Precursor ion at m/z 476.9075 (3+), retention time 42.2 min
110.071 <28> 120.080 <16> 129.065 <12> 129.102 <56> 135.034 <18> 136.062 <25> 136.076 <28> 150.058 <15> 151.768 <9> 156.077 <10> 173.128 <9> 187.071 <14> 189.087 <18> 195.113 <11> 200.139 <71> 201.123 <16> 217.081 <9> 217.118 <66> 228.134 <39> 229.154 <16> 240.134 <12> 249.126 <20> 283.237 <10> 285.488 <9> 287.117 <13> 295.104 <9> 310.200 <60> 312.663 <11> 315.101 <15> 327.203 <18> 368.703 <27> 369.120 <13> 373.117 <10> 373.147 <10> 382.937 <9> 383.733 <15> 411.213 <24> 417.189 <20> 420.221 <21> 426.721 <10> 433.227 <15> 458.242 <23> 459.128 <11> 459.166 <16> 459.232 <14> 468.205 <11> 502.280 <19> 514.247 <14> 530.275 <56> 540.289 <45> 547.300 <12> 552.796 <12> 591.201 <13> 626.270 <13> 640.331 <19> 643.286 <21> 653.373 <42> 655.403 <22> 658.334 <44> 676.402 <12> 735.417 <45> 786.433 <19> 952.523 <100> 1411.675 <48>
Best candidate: REMLQKELNHM, 99%
PTMs: none
Error: -0.5 ppm
Share of listed intensity explained: 21%
Bonds covered: 7 of 10
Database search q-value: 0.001
Taxon: Homo sapiens
Order not shown by the fragments: R1-M3, L8-N9
Fragment ions:
110.071 <28>[H immonium] 120.080 <16>[?] 129.065 <12>[?] 129.102 <56>[?] 135.034 <18>[?] 136.062 <25>[?] 136.076 <28>[?] 150.058 <15>[y1] 151.768 <9>[?] 156.077 <10>[?] 173.128 <9>[?] 187.071 <14>[?] 189.087 <18>[?] 195.113 <11>[?] 200.139 <71>[?] 201.123 <16>[?] 217.081 <9>[?] 217.118 <66>[?] 228.134 <39>[?] 229.154 <16>[?] 240.134 <12>[?] 249.126 <20>[?] 283.237 <10>[?] 285.488 <9>[?] 287.117 <13>[y2] 295.104 <9>[?] 310.200 <60>[?] 312.663 <11>[?] 315.101 <15>[?] 327.203 <18>[?] 368.703 <27>[?] 369.120 <13>[?] 373.117 <10>[?] 373.147 <10>[?] 382.937 <9>[?] 383.733 <15>[?] 411.213 <24>[?] 417.189 <20>[b3] 420.221 <21>[?] 426.721 <10>[?] 433.227 <15>[?] 458.242 <23>[b7²⁺] 459.128 <11>[?] 459.166 <16>[?] 459.232 <14>[?] 468.205 <11>[?] 502.280 <19>[a4] 514.247 <14>[y4] 530.275 <56>[b4] 540.289 <45>[?] 547.300 <12>[?] 552.796 <12>[?] 591.201 <13>[?] 626.270 <13>[y5-NH3] 640.331 <19>[b10²⁺] 643.286 <21>[y5] 653.373 <42>[?] 655.403 <22>[?] 658.334 <44>[b5] 676.402 <12>[?] 735.417 <45>[?] 786.433 <19>[b6] 952.523 <100>[?] 1411.675 <48>[?]

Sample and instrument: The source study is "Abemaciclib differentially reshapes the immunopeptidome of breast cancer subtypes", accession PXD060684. Sampled organism(s): Homo sapiens. Sample details: strain: CAMA-1; material: cell line; health: breast adenocarcinoma (HR+); treatment: abemaciclib. Enzyme: none (no digestion step). For these measurements the instrument was LTQ FT.